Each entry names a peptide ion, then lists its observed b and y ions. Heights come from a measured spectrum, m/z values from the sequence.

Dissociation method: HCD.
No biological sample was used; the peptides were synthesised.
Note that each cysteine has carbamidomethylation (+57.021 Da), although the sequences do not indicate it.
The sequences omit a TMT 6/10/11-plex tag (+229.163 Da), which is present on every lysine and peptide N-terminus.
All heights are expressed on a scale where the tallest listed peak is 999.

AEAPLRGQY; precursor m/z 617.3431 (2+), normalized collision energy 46
(182.081 60) (y1+)
(301.207 210) (b1+)
(430.250 709) (b2+)
(434.266 30) (b6++)
(501.287 999) (b3+)
(523.262 50) (y4+)
(598.340 150) (b4+)
(636.346 10) (y5+)
(711.424 120) (b5+)
(733.399 90) (y6+)
(804.436 180) (y7+)
(933.479 40) (y8+)

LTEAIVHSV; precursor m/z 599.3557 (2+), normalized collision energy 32
(205.118 50) (y2+)
(342.177 440) (y3+)
(343.254 60) (b1+)
(441.246 60) (y4+)
(444.302 20) (b2+)
(497.300 460) (b7++)
(540.816 320) (b8++)
(573.345 100) (b3+)
(644.382 380) (b4+)
(757.466 789) (b5+)
(856.534 999) (b6+)
(993.593 10) (b7+)

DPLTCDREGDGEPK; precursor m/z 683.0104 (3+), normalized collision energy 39
(237.168 60) (y2++)
(345.197 999) (b1+)
(376.276 90) (y1+)
(442.250 50) (b2+)
(473.328 759) (y2+)
(544.274 50) (b7++)
(555.334 140) (b3+)
(558.796 280) (y8++)
(602.371 20) (y3+)
(608.795 20) (b8++)
(616.309 20) (y9++)
(656.382 80) (b4+)
(659.393 380) (y4+)
(694.819 470) (b10++)
(696.325 20) (y10++)
(723.330 20) (b11++)
(746.849 40) (y11++)
(787.851 110) (b12++)
(803.391 20) (y12++)
(816.412 30) (b5+)
(831.441 70) (y6+)
(851.917 589) (y13++)
(931.439 90) (b6+)
(960.484 50) (y7+)
(1388.631 10) (b10+)

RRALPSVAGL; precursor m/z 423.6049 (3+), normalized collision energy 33
(132.102 669) (y1+)
(189.123 739) (y2+)
(260.160 60) (y3+)
(271.690 10) (b2++)
(307.208 20) (b3++)
(363.750 60) (b4++)
(412.277 30) (b5++)
(455.793 909) (b6++)
(505.327 999) (b7++)
(540.846 659) (b8++)
(569.356 719) (b9++)

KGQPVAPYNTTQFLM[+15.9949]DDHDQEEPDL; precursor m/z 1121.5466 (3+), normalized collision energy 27
(247.129 80) (y2+)
(344.182 999) (y3+)
(386.758 130) (b3++)
(435.284 30) (b4++)
(473.224 100) (y4+)
(484.818 370) (b5++)
(520.337 829) (b6++)
(568.863 50) (b7++)
(587.428 30) (b1+)
(650.395 140) (b8++)
(707.416 180) (b9++)
(730.325 40) (y6+)
(757.940 180) (b10++)
(772.508 120) (b3+)
(808.464 170) (b11++)
(872.493 340) (b12++)
(946.028 240) (b13++)
(968.629 140) (b5+)
(982.411 60) (y8+)
(1002.570 180) (b14++)
(1039.666 330) (b6+)
(1076.087 70) (b15++)
(1097.438 60) (y9+)
(1133.601 100) (b16++)
(1162.487 90) (y19++)
(1191.114 70) (b17++)
(1198.005 30) (y20++)
(1212.465 50) (y10+)
(1259.644 40) (b18++)
(1299.782 40) (b8+)
(1317.157 90) (b19++)
(1359.500 70) (y11+)
(1381.186 20) (b20++)
(1413.825 30) (b9+)
(1445.708 50) (b21++)
(1472.585 40) (y12+)
(1510.229 280) (b22++)
(1619.653 30) (y13+)

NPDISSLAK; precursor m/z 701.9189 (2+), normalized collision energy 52
(344.213 999) (b1+)
(376.276 360) (y1+)
(441.266 120) (b2+)
(447.313 240) (y2+)
(556.293 699) (b3+)
(560.397 60) (y3+)
(647.429 50) (y4+)
(669.377 50) (b4+)
(734.461 40) (y5+)
(756.409 50) (b5+)
(843.441 30) (b6+)
(847.545 20) (y6+)

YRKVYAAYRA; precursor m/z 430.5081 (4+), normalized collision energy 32
(240.632 51) (y4++)
(275.171 220) (b2++)
(302.869 152) (b3+++)
(335.892 85) (b4+++)
(390.246 169) (b5+++)
(393.234 203) (b1+)
(409.219 457) (y3+)
(413.925 237) (b6+++)
(437.604 440) (b7+++)
(480.257 999) (y4+)
(491.959 356) (b8+++)
(549.335 102) (b2+)
(551.294 982) (y5+)
(585.845 102) (y8++)
(620.384 85) (b6++)
(655.903 169) (b7++)
(714.357 491) (y6+)
(813.425 169) (y7+)

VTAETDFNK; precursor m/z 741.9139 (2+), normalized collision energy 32
(329.239 999) (b1+)
(376.276 400) (y1+)
(430.286 430) (b2+)
(490.319 280) (y2+)
(501.323 270) (b3+)
(630.366 450) (b4+)
(637.387 879) (y3+)
(731.414 160) (b5+)
(752.414 210) (y4+)
(846.441 689) (b6+)
(853.462 320) (y5+)
(982.504 230) (y6+)
(993.509 120) (b7+)
(1053.541 190) (y7+)
(1107.552 100) (b8+)
(1154.589 579) (y8+)

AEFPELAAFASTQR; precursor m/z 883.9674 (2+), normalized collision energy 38
(175.119 270) (y1+)
(301.207 400) (b1+)
(303.178 60) (y2+)
(404.225 40) (y3+)
(430.250 999) (b2+)
(491.257 50) (y4+)
(562.294 50) (y5+)
(577.318 370) (b3+)
(674.371 30) (b4+)
(709.363 40) (y6+)
(780.400 60) (y7+)
(803.414 220) (b5+)
(851.437 80) (y8+)
(916.498 80) (b6+)
(964.521 80) (y9+)
(987.535 70) (b7+)
(1058.572 80) (b8+)
(1093.564 30) (y10+)
(1190.616 210) (y11+)
(1205.640 20) (b9+)
(1276.677 20) (b10+)
(1337.685 70) (y12+)
(1466.727 40) (y13+)

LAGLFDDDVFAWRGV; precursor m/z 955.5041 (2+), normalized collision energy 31
(343.254 579) (b1+)
(414.291 360) (b2+)
(471.313 240) (b3+)
(584.397 360) (b4+)
(588.325 90) (y5+)
(731.465 160) (b5+)
(735.394 50) (y6+)
(834.462 779) (y7+)
(846.492 669) (b6+)
(949.489 999) (y8+)
(961.519 709) (b7+)
(1064.516 669) (y9+)
(1076.546 400) (b8+)
(1175.615 140) (b9+)
(1179.543 150) (y10+)
(1322.683 180) (b10+)
(1326.611 170) (y11+)
(1439.695 50) (y12+)
(1496.717 180) (y13+)
(1567.754 210) (y14+)

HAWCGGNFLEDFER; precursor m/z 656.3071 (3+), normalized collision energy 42
(175.119 539) (y1+)
(184.118 60) (b1++)
(219.637 30) (b2++)
(226.119 30) (y3++)
(304.162 70) (y2+)
(312.676 240) (b3++)
(367.229 869) (b1+)
(392.692 190) (b4++)
(421.202 140) (b5++)
(438.266 999) (b2+)
(449.713 80) (b6++)
(451.230 569) (y3+)
(506.735 40) (b7++)
(566.257 180) (y4+)
(580.269 10) (b8++)
(624.346 230) (b3+)
(695.299 220) (y5+)
(784.376 40) (b4+)
(808.384 150) (y6+)
(841.398 20) (b5+)
(898.419 40) (b6+)
(955.452 50) (y7+)
(1012.462 50) (b7+)
(1069.495 10) (y8+)
(1126.516 20) (y9+)
(1183.538 30) (y10+)

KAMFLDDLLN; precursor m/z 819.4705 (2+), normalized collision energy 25
(133.061 10) (y1+)
(246.145 50) (y2+)
(525.333 40) (b5++)
(582.846 190) (b6++)
(587.428 20) (b1+)
(640.360 480) (b7++)
(696.902 779) (b8++)
(753.444 999) (b9++)
(789.506 10) (b3+)
(1049.658 10) (b5+)
(1392.796 10) (b8+)

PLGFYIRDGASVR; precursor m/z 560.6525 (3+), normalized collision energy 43
(175.119 999) (y1+)
(274.187 60) (y2+)
(327.223 20) (b1+)
(361.219 70) (y3+)
(380.707 20) (y7++)
(432.257 60) (y4+)
(437.249 20) (y8++)
(440.307 130) (b2+)
(489.278 829) (y5+)
(497.328 589) (b3+)
(518.780 30) (y9++)
(538.826 30) (b7++)
(592.315 40) (y10++)
(596.340 90) (b8++)
(604.305 300) (y6+)
(620.825 80) (y11++)
(624.851 60) (b9++)
(644.397 529) (b4+)
(660.369 110) (b10++)
(677.367 60) (y12++)
(703.885 160) (b11++)
(807.460 220) (b5+)
(920.544 40) (b6+)
(1319.731 10) (b10+)

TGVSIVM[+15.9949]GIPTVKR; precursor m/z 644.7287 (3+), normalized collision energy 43
(175.119 999) (y1+)
(266.692 20) (y2++)
(316.226 110) (y3++)
(331.218 250) (b1+)
(366.750 20) (y4++)
(388.239 230) (b2+)
(415.276 599) (y5++)
(471.819 40) (y6++)
(487.308 430) (b3+)
(500.329 100) (y7++)
(532.377 40) (y2+)
(574.340 979) (b4+)
(631.445 20) (y3+)
(687.424 719) (b5+)
(732.493 50) (y4+)
(786.492 330) (b6+)
(829.546 639) (y5+)
(933.528 30) (b7+)
(942.630 30) (y6+)
(990.549 30) (b8+)
(999.651 120) (y7+)